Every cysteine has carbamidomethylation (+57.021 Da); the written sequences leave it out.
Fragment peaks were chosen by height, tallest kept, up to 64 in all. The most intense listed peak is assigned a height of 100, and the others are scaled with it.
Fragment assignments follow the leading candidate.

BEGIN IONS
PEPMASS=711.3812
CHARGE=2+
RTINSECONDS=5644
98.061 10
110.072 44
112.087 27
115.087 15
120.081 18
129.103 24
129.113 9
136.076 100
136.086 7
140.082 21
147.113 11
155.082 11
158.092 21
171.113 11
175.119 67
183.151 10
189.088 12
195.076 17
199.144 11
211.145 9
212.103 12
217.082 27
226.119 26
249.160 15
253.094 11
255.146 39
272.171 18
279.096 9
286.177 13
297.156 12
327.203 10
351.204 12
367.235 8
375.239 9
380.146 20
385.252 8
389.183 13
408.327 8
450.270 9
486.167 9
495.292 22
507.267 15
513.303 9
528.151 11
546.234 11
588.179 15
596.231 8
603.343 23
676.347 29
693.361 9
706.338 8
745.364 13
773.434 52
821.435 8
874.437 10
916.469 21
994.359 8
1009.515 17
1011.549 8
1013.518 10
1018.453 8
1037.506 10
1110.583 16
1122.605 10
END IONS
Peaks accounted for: 175.12 (y1 +R); 272.17 (y2 +P); 385.25 (y3 +L); 773.43 (y6 +PQY); 603.34 (y9 2+ +YLR); 217.08 (b2 +TD); 380.15 (b3 +Y); 874.44 (b7); 1037.51 (b8 +Y); 158.09 (y1-NH3); 255.15 (y2-NH3); 513.30 (y8-NH3 2+); 189.09 (a2); 1009.52 (a8); 389.18 (int. PQY); 112.09 (R-NH3 immonium); 129.11 (R immonium); 136.08 (Y immonium)
Call: TDYLRPQYLPR
Confidence: firm
Error: +1.1 ppm
Explained intensity: 44%
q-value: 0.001
Neutral mass: 1420.748 Da
Residues the ladder does not order: T1-D2, L4-R5, P6-Q7

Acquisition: Species sampled: Chlamydomonas reinhardtii. Sample details: strain: M32; genotype: wild type; material: isolated cilia. enzyme=trypsin. MS2 spectra: HCD, acquired on Q Exactive HF.